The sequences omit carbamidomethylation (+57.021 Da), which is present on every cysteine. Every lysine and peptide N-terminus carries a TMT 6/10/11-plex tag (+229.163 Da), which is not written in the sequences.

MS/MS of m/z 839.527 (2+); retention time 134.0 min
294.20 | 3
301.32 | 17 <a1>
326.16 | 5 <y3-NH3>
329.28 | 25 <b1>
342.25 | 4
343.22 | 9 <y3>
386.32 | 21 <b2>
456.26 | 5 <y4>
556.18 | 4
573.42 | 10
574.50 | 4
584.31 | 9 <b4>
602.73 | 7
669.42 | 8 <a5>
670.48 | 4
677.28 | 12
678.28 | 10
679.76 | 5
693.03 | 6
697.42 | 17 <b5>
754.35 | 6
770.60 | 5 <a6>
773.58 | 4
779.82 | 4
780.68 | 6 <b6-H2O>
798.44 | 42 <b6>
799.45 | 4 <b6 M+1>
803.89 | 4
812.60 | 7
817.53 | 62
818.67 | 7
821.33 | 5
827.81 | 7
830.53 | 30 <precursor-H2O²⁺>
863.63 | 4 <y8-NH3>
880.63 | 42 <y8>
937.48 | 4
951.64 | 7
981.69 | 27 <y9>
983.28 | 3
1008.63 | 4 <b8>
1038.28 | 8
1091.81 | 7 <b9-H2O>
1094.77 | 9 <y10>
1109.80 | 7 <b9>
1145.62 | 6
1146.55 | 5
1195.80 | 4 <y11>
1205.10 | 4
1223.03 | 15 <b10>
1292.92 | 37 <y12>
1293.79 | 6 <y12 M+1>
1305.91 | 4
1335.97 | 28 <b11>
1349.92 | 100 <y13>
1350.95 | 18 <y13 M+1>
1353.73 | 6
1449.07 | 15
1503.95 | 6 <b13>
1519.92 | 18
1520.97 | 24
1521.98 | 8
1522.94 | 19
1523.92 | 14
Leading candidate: VGPTLTPITLLPAR
Match confidence: 0.99
Monoisotopic mass: 1677.0392 Da; Share of listed intensity explained: 62%; Cleavages seen: 11 of 13; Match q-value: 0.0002; Protein: Outer membrane protein (PAPYR_5865, A0ABQ8UGU1); Location: 2820-2833; Order not fixed by the main ion series: P7-I8, P12-A13

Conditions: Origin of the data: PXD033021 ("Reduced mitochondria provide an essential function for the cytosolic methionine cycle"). Organism of origin: Paratrimastix pyriformis. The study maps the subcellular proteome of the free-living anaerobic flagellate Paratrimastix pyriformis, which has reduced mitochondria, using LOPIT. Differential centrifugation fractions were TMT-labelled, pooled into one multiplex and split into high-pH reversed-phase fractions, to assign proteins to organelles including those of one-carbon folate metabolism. Sample details: material: cells; tmt channels: differential centrifugation subcellular fractions (LOPIT). Protease: trypsin. Measured on Orbitrap Fusion (CID). Fragments were measured at unit resolution, so match them within 0.5 m/z.